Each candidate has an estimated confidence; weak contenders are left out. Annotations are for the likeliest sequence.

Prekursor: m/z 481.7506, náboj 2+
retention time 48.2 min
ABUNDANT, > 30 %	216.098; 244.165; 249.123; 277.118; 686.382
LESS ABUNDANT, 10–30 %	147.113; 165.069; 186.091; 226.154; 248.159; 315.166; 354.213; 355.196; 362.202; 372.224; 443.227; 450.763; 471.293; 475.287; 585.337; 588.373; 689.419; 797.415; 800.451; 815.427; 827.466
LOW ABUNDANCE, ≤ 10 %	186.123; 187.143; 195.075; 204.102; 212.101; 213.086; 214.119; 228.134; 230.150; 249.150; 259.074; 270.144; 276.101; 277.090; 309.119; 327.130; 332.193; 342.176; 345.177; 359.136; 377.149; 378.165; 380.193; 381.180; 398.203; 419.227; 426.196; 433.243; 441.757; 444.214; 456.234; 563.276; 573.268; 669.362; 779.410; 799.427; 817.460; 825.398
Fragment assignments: [(147.11, "y(1) +K"), (244.17, "y(2) +P"), (372.22, "y(3) +Q"), (471.29, "y(4) +V"), (585.34, "y(5) +N"), (686.38, "y(6) +T"), (815.43, "y(7) +E"), (277.12, "b(2) +FE"), (378.17, "b(3) +T"), (226.15, "y(2)-H2O"), (354.21, "y(3)-H2O"), (355.20, "y(3)-NH3"), (669.36, "y(6)-NH3"), (797.42, "y(7)-H2O"), (573.27, "b(5)-H2O"), (249.12, "a(2)"), (186.12, "internal NV-CO"), (214.12, "internal NV"), (216.10, "internal TN"), (228.13, "internal VQ"), (315.17, "internal TNV"), (342.18, "internal NVQ"), (443.23, "internal TNVQ")]
ID: FETNVQPK (prob. 0.99)
Calculated mass: 961.4869 Da; Mass error: -0.3 ppm; Cleavages seen: 7 of 7; From protein: Aldo/keto reductase (B9G79_02005, A0A1Z3N4T8); Protein positions: 194-201; Precursor neutral mass: 961.487 Da; Order not fixed by the main ion series: none

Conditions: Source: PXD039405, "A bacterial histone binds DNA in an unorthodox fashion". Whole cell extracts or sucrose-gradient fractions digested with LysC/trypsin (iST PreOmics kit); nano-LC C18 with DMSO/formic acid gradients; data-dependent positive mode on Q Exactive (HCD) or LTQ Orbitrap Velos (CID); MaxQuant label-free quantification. Sample details: organism: Bdellovibrio bacteriovorus; material: cells; extract: whole cell extract; method: Q Exactive, HCD, 120 min gradient. Enzymatic digestion was performed using trypsin. Fragment ions were generated by HCD.